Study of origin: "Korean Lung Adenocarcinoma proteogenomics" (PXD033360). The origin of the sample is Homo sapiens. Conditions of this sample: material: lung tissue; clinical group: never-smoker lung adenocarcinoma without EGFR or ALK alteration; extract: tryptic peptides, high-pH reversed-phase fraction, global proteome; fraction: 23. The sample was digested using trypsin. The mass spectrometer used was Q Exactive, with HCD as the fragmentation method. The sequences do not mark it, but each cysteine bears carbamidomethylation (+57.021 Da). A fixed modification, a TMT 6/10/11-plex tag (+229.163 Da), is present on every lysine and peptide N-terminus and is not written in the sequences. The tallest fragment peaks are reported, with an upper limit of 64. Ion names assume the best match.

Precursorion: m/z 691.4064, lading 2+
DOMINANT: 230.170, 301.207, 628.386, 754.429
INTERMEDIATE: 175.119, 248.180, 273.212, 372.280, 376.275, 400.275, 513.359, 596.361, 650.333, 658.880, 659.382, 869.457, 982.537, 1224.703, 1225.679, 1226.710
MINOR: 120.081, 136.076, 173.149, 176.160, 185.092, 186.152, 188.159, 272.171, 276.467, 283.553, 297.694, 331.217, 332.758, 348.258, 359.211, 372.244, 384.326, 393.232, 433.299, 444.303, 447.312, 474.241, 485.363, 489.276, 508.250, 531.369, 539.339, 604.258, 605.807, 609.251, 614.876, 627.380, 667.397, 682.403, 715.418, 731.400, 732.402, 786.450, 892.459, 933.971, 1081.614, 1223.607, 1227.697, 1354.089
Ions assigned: 230.17: tag ion, 628.39: b4, 754.43: y5, 301.21: b1, 400.28: b2, 869.46: y6, 376.28: y1, 273.21: a1, 513.36: b3, 596.36: y3, 372.28: a2, 982.54: y7, 1081.61: y8, 539.34: y2, 667.40: y4, 786.45: b6, 682.40: p-H2O^2+, 715.42: b5, 485.36: a3, 136.08: immonium Y
Rank 1: AVIN[Deamidated]SAGYK (prob. 99%)
PTMs: deamidation on N4; Formula: C57[13C]8H106N12[15N]2O18; Error: -2.6 ppm; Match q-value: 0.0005; From protein: Protein Niban 2 (NIBAN2, Q96TA1); Residues: 115-123; Organism: Homo sapiens; Observed mass: 1380.798 Da